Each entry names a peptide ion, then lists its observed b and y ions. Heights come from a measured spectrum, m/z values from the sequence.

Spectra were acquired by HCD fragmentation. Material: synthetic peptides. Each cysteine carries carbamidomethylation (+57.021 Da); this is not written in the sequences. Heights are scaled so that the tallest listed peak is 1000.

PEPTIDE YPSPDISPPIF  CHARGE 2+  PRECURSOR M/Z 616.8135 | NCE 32
166.086/960[y1+] 261.123/60[b2+] 279.170/180[y2+]
376.223/120[y3+] 473.276/290[y4+] 560.235/109[b5+]
673.319/89[b6+] 760.351/1000[b7+] 857.404/125[b8+]
1067.541/193[b10+]

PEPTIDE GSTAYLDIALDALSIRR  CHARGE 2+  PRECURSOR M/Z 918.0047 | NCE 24
175.119/116[y1+] 317.146/34[b4+] 480.209/36[b5+]
531.336/33[y4+] 564.348/940[y10++] 593.293/55[b6+]
621.862/45[y11++] 708.320/141[b7+] 715.457/1000[y6+]
759.936/53[y13++] 821.404/126[b8+] 830.949/29[b16++]
892.441/123[b9+] 1005.525/55[b10+] 1014.605/30[y9+]
1120.552/312[b11+] 1127.690/96[y10+] 1355.801/32[y12+]
1660.891/109[b16+]

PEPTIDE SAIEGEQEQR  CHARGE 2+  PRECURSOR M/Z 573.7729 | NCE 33
159.076/173[b2+] 175.119/69[y1+] 272.160/193[b3+]
303.178/116[y2+] 373.675/5[y6++] 401.203/49[b4+]
432.220/72[y3+] 438.196/24[y7++] 458.225/5[b5+]
494.738/90[y8++] 560.279/149[y4+] 587.267/5[b6+]
689.321/102[y5+] 746.343/1000[y6+] 875.385/946[y7+]
988.469/167[y8+]